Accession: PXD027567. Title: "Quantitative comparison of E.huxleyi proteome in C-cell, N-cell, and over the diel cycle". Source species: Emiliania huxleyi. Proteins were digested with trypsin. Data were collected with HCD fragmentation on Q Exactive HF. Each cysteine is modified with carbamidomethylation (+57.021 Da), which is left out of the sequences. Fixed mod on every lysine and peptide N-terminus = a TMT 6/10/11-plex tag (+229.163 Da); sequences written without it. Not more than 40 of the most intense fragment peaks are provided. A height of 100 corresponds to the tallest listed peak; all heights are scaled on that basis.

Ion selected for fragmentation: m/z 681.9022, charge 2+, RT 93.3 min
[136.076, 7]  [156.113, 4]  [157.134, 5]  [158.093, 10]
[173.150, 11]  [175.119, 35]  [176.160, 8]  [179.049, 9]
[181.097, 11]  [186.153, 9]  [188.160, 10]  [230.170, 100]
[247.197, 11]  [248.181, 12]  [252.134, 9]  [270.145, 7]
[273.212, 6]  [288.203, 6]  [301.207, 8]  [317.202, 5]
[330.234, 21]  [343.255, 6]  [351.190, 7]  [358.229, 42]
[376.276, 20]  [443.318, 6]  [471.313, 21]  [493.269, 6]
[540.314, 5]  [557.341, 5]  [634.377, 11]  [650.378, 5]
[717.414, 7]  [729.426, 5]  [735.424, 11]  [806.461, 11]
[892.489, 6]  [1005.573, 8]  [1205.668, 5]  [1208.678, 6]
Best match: QLYTAPTAIR
ID confidence: confident, 99%
Modifications: only the fixed ones; Elemental formula: C59[13C]4H104N15[15N]O17; Monoisotopic mass: 1361.7870 Da; Mass error: +2.1 ppm; Matched intensity: 67%; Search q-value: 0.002; Source protein: Acetyl-coenzyme A synthetase (EMIHUDRAFT_451133, R1CA29); Location: 402-411; Protein's organism: Emiliania huxleyi; Measured neutral mass: 1361.790 Da; Order not fixed by the main ion series: P6-A8
Labelled peaks: 175.119: y_1+ | 288.203: y_2+ | 557.341: y_5+ | 729.426: y_7+ | 892.489: y_8+ | 1005.573: y_9+ | 358.229: b_1+ | 471.313: b_2+ | 634.377: b_3+ | 735.424: b_4+ | 806.461: b_5+ | 158.093: y_1-NH3+ | 540.314: y_5-NH3+ | 717.414: b_4-H2O+ | 330.234: a_1+ | 443.318: a_2+ | 252.134: internal TAP-H2O | 270.145: internal TAP | 136.076: immonium Y | 230.170: whole tag